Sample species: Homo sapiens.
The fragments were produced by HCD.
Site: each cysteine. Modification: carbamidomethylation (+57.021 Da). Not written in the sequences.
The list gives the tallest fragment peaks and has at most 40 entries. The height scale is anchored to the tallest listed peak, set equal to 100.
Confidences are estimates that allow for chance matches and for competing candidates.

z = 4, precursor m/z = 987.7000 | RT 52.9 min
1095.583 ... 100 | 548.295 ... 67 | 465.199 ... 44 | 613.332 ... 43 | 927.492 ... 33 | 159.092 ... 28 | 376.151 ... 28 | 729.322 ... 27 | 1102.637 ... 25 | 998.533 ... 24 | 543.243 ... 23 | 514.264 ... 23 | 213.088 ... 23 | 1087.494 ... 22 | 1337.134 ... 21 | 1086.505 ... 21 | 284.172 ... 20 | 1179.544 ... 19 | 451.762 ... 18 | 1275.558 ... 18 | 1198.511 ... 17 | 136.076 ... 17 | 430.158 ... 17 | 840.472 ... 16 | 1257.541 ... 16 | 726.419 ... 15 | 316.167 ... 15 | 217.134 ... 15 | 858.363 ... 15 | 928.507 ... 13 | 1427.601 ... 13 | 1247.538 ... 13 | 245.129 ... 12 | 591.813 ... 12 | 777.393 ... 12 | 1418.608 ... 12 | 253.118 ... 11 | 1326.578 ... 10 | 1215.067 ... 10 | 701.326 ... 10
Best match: (+43.01)-DKDLWEQTSTPFVWGTTHYSDNNSPASNIVTEHK - good
PTMs: carbamylation on the N-terminus
Molecular formula: C173H251N47O60
Calculated mass: 3946.8034 Da
Share of listed intensity explained: 55%
Cleavages seen: 13 of 33
From protein: Gametocyte-specific factor 1 (GTSF1, Q8WW33)
Organism: Homo sapiens
Measured neutral mass: 3946.771 Da
Order taken from the database: D1-W5, E6-V13, G15-N22, T31-E32, H33-K34
Ion assignments: y2 +HK at 284.172; y4 +TE at 514.264; y5 +V at 613.332; y6 +I at 726.419; y7 +N at 840.472; y8 +S at 927.492; y9 +A at 998.533; y10 +P at 1095.583; y10++ at 548.295; y11++ +S at 591.813; y20++ at 1086.505; y21++ +W at 1179.544; b5 at 701.326; b22++ at 1326.578; b24-NH3++ at 1418.608; internal PF-CO at 217.134; internal PF at 245.129; Y immonium at 136.076; W immonium at 159.092